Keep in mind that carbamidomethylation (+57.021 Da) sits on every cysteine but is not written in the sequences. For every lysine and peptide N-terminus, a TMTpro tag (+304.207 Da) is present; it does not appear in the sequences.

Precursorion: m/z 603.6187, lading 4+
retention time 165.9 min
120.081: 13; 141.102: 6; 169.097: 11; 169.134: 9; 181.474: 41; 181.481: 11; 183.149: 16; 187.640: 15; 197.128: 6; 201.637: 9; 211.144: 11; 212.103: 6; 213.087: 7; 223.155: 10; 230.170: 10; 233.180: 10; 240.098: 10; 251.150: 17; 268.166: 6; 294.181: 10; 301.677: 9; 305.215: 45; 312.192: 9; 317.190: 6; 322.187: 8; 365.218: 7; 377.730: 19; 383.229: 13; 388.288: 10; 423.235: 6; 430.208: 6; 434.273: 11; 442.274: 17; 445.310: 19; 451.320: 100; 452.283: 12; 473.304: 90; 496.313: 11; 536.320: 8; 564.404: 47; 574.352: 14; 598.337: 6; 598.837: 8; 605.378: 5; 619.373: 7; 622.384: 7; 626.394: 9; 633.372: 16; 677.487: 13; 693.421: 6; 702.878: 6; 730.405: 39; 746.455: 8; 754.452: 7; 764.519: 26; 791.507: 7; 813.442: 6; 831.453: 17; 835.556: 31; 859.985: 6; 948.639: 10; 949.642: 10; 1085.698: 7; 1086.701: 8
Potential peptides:
* PAEQTPLTALHLASLIK: 0.99
Modifications: only the fixed ones | Chemical formula: C98[13C]14H189N23[15N]4O30 | Precursor mass error: +0.5 ppm | Cleavages seen: 10 of 16 | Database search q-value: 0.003 | Protein: Aldehyde dehydrogenase 1A1 (Aldh1a1, P24549) | Residues: 194-210 | Species: Mus musculus | Precursor neutral mass: 2410.446 Da | Order taken from the database: P1-A2, E3-Q4, P6-L10
Fragment assignments: 451.320 [y1]; 564.404 [y2]; 677.487 [y3]; 764.519 [y4]; 835.556 [y5]; 948.639 [y6]; 1085.698 [y7]; 473.304 [b2]; 730.405 [b4]; 831.453 [b5]; 813.442 [b5-H2O]; 445.310 [a2]; 574.352 [a3]; 183.149 [PL-CO internal]; 211.144 [PL internal]; 223.155 [LH-CO internal]; 251.150 [LH internal]; 294.181 [TPL-H2O internal]; 312.192 [TPL internal]; 322.187 [ALH internal]; 383.229 [PLTA internal]; 423.235 [TALH internal]; 496.313 [PLTAL internal]; 633.372 [PLTALH internal]; 305.215 [cleaved tag]; 949.642 [y6 isotope]; 1086.701 [y7 isotope]

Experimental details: The study covers Homo sapiens and Mus musculus. The sample: run type: fraction series; material: hippocampus; tmt channels: wild type and Crbn knockout mice (4 each); fraction: 10. Protein digestion was performed with trypsin. The peptide ions were fragmented by HCD; the mass spectrometer was Orbitrap Eclipse.